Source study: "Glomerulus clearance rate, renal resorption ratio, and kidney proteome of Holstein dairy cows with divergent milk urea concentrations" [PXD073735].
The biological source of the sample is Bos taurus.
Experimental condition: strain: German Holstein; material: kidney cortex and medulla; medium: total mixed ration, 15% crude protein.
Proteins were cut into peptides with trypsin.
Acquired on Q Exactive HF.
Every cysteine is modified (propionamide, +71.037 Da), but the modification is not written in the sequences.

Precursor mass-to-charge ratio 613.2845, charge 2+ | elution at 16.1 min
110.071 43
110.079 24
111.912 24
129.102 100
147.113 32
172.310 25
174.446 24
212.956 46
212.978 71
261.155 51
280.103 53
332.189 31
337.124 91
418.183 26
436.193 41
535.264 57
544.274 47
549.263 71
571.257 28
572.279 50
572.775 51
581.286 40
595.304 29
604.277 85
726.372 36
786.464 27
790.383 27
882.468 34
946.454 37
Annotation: y1+ = 147.11; y2+ = 261.16; y3+ = 332.19; y5+ = 544.27; y7+ = 790.38; y9+ = 946.45; b2+ = 280.10; b3+ = 337.12; b4+ = 436.19; b5+ = 535.26; y1-H2O+ = 129.10; y7-CH4SO+ = 726.37; y9-CH4SO+ = 882.47; b4-H2O+ = 418.18; parent-CH4SO++ = 581.29; parent-H2O++ = 604.28; immonium H = 110.07
Sequence: [+27.9949]-NHGVVM[+15.9949]PDANK
Confidence: 85%
Mods: formylation on the N-terminus and oxidation on M6 | Mass error: -1.0 ppm | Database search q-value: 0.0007 | Source protein: Methylmalonate-semialdehyde/malonate-semialdehyde dehydrogenase [acylating], mitochondrial (ALDH6A1, Q07536) | Protein's organism: Bos taurus | Order taken from the database: N1-H2, P7-D8